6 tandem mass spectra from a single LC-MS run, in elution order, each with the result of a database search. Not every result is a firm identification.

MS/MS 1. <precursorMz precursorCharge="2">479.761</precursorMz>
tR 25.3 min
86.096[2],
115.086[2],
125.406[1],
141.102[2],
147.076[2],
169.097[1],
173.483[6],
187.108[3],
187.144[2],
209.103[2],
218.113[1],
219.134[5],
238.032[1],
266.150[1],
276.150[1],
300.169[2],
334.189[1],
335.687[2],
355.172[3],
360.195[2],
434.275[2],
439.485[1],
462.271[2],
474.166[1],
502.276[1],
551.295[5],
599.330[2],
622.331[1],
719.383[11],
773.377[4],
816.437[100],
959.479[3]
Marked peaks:
- y1, 147.076
- y2, 218.113
- y3, 355.172
- y5, 551.295
- y5^2+, 276.150
- y6, 622.331
- y7, 719.383
- y7^2+, 360.195
- y8, 816.437
- a2, 115.086
- internal-AP-CO, 141.102
- internal-AP, 169.097
- internal-HA, 209.103
- internal-APP, 266.150
- internal-PVH, 334.189
- internal-PPAPV, 462.271
- internal-PAPVH, 502.276
- internal-PPAPVH, 599.330
What it could be:
- AAPPAPVHAQ - 0.98
Theoretical neutral mass: 957.5032 Da | Protein's organism: Homo sapiens | Order taken from the database: P6-V7

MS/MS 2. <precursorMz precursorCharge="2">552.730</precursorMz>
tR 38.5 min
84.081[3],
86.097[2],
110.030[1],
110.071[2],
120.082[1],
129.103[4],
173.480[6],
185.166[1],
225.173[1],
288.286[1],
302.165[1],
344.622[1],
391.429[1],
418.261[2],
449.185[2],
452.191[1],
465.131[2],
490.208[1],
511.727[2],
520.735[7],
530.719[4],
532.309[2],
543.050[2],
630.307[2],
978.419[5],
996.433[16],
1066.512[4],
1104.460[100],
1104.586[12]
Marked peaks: none made
What it could be: none found

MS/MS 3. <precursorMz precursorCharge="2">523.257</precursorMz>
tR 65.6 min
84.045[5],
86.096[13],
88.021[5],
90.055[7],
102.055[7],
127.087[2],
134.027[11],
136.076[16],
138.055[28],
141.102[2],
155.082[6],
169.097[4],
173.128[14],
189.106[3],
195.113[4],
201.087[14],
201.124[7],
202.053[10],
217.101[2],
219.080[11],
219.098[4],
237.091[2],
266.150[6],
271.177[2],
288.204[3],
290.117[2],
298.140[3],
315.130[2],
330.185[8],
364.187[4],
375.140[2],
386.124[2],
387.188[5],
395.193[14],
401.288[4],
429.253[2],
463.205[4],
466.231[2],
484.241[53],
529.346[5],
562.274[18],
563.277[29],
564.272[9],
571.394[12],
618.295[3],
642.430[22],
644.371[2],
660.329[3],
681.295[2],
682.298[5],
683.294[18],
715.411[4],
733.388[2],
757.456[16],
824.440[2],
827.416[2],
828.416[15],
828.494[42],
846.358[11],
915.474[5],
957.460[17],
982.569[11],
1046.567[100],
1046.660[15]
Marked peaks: none made
What it could be: no peptide assigned
Some peaks fit a peptide that may have been co-isolated: AM[Oxidation]ADAGILRL [z=2] - b2 219.080, y2 288.204, b3 290.117, y3 401.288, y5 571.394, y6 642.430, y7 757.456, y8 828.494, b9 915.474

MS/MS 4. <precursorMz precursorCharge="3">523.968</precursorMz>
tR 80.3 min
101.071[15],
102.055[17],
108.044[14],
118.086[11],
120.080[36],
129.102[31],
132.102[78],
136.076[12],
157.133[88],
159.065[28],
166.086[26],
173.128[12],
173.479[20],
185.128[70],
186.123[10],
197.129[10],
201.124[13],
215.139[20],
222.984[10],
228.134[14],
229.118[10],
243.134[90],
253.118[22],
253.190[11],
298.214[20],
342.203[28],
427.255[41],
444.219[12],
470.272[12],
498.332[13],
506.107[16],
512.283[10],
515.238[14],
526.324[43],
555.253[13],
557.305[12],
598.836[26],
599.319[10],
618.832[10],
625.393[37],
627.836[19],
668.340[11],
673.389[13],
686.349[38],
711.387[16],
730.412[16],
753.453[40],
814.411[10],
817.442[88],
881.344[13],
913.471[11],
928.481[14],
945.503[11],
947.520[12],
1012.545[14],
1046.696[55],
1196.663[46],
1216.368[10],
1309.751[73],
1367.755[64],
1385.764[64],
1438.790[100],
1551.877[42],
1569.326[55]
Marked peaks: none made
What it could be: not identified

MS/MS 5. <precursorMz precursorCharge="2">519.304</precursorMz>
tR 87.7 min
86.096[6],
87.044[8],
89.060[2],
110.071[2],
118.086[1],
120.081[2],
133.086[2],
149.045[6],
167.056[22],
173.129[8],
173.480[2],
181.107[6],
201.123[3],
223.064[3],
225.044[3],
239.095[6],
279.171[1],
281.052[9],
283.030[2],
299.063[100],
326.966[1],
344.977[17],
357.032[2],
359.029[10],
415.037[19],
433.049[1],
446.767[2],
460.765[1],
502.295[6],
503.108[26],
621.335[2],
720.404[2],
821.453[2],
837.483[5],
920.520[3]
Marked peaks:
- y1, 118.086
- y8, 837.483
- b2, 201.123
- b8, 821.453
- b9, 920.520
- b9^2+, 460.765
- a2, 173.129
- immonium L/I, 86.096
- immonium H, 110.071
What it could be:
- SLAELVHAVV - 0.45

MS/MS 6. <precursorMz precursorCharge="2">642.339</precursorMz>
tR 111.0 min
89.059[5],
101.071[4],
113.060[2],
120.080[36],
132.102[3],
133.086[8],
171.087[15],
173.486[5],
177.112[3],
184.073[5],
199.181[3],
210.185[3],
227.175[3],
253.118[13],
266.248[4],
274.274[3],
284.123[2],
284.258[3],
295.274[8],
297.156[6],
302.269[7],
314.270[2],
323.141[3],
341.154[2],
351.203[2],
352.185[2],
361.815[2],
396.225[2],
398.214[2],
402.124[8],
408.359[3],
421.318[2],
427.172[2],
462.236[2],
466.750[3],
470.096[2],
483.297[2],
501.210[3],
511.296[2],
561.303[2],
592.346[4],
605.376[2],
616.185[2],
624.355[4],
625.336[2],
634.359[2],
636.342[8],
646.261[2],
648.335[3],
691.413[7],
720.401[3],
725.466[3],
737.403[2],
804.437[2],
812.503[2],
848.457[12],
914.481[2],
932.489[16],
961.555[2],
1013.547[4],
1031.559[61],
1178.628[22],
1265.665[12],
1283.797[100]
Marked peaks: none made
What it could be: unassigned

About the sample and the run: The sample was obtained from Homo sapiens. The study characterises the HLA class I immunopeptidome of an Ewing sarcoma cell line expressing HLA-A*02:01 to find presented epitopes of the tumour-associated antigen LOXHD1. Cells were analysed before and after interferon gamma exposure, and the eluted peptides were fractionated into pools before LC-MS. Recorded for this sample: run type: fraction series; strain: SK-N-MC expressing HLA-A*02:01; material: cells; health: Ewing sarcoma; treatment: untreated; extract: HLA class I peptides (bb7.2 immunoprecipitation); fraction: 8. Protease digestion: not performed. The instrument used was Orbitrap Fusion.